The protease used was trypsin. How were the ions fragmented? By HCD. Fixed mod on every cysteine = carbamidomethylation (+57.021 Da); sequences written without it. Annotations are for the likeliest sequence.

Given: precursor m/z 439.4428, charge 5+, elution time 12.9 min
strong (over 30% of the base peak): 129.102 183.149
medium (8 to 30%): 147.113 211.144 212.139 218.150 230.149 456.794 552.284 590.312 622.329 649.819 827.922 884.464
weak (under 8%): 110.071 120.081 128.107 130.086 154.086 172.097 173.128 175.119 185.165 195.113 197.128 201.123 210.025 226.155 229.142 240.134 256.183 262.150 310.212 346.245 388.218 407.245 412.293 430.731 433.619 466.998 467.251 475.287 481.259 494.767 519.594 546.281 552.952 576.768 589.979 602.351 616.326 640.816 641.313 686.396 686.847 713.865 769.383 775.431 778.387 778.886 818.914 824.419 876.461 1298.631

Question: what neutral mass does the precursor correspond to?
2192.178 Da, calculated as (m/z − 1.00728) × 5.

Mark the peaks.
147.113: y1 +K
218.150: y2 +A
346.245: y3 +K
475.287: y4 +E
590.312: y5 +D
775.431: y7 +GK
388.218: y7(2+)
1298.631: y11
649.819: y11(2+)
713.865: y12(2+) +K
778.387: y13(2+) +E
827.922: y14(2+) +V
552.284: y14(3+)
884.464: y15(2+) +I
589.979: y15(3+)
622.329: y16(3+) +P
201.123: b2 +VT
129.102: y1-18
130.086: y1-17
229.142: y4-18(2+)
640.816: y11-18(2+)
769.383: y13-18(2+)
818.914: y14-18(2+)
173.128: a2
310.212: PIV internal
110.071: H immonium
641.313: y11-18(2+) isotope
778.886: y13(2+) isotope

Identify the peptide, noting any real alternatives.
VTKPIVEKHEQEGKDEKAK
Assignment confidence: 99%

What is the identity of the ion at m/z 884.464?
The peak at m/z 884.464 belongs to y15(2+), i.e. the last 15 residues (IVEKHEQEGKDEKAK), charge 2+.

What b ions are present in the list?
b2.